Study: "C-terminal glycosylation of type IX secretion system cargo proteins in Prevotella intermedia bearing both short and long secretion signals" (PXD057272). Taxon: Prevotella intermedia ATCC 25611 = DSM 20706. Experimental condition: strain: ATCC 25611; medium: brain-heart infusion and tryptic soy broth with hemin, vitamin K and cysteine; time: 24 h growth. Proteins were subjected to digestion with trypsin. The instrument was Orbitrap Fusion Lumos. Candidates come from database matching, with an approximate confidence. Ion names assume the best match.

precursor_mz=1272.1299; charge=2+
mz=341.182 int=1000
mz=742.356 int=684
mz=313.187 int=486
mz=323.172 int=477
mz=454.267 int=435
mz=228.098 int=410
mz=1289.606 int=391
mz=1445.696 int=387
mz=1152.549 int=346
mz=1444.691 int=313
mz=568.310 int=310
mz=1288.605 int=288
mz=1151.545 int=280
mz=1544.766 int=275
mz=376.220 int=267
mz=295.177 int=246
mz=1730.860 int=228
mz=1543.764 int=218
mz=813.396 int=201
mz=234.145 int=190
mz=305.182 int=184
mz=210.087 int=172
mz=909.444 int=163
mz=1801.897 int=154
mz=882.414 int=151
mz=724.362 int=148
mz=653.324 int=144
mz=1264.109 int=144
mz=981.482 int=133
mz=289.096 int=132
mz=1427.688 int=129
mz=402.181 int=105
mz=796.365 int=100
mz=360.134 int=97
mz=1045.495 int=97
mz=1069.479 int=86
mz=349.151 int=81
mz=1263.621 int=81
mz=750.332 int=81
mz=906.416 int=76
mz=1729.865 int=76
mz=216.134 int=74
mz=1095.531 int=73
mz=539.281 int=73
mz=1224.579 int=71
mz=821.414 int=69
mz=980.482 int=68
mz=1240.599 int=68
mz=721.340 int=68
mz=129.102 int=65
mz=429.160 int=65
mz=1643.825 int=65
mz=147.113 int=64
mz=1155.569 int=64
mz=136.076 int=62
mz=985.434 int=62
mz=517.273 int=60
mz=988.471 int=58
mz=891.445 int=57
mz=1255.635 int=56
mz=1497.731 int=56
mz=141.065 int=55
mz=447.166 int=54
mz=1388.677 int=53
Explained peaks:
341.182	b4
313.187	a4
323.172	b4-18
454.267	b5
228.098	b3
568.310	b6
376.220	y4
234.145	y2
305.182	y3
210.087	b3-18
909.444	y9
1801.897	b19-18
724.362	y7
653.324	y6
349.151	internal ANY
1263.621	parent-17^2
216.134	y2-18
539.281	y5
129.102	y1-18
147.113	y1
1155.569	b24^2
136.076	immonium Y
141.065	b2
ID: [+26.0157]-GGSIINM[+15.9949]ASVVGVHGNVGQANYAASK
ID confidence: 0.85
Modified residues: an acetaldehyde adduct on the N-terminus and oxidation on M7
Intensity explained: 45%
Protein match: 3-oxoacyl-[acyl-carrier-protein] reductase (fabG, A0A3R8G765)
Location: 135-160
Species: Prevotella intermedia
Observed mass: 2542.245 Da
Residues the ladder does not order: G1-G2, M7-V17, G18-Q19